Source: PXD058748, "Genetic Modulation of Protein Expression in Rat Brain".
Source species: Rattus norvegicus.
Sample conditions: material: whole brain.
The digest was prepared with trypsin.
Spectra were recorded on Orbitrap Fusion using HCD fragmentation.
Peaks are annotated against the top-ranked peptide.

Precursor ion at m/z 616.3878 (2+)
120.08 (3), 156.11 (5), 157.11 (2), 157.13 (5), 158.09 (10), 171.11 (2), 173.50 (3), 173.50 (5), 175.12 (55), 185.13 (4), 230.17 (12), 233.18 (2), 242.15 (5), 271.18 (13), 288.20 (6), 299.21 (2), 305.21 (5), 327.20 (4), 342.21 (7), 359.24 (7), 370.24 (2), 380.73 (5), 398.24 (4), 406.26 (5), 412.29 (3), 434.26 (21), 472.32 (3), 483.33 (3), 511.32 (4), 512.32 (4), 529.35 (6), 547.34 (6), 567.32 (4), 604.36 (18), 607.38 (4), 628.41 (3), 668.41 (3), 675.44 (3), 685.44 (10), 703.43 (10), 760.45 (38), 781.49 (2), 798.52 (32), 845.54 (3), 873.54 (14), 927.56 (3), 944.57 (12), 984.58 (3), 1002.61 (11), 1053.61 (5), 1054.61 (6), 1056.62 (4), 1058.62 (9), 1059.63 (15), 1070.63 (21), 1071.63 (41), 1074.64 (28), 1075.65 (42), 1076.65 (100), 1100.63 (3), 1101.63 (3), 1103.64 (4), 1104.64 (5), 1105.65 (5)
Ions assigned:
m/z 175.12: y1
m/z 288.20: y2
m/z 359.24: y3
m/z 472.32: y4
m/z 529.35: y5
m/z 628.41: y6
m/z 685.44: y7
m/z 798.52: y8
m/z 434.26: b1
m/z 547.34: b2
m/z 604.36: b3
m/z 703.43: b4
m/z 760.45: b5
m/z 873.54: b6
m/z 944.57: b7
m/z 157.11: y1-H2O
m/z 158.09: y1-NH3
m/z 271.18: y2-NH3
m/z 342.21: y3-NH3
m/z 512.32: y5-NH3
m/z 668.41: y7-NH3
m/z 781.49: y8-NH3
m/z 406.26: a1
m/z 675.44: a4
m/z 845.54: a6
m/z 607.38: parent-H2O 2+
m/z 157.13: int LA-CO
m/z 171.11: int LG
m/z 185.13: int LA
m/z 242.15: int GLA
m/z 327.20: int LGVG
m/z 305.21: whole tag
Best candidate: [TMTpro]-ELGVGLALR
Certainty: high, 99%
Modified residues: a TMTpro tag on the N-terminus
Monoisotopic mass: 1230.7621 Da
Bond coverage: 8 of 8
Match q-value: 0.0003
Order not fixed by the main ion series: none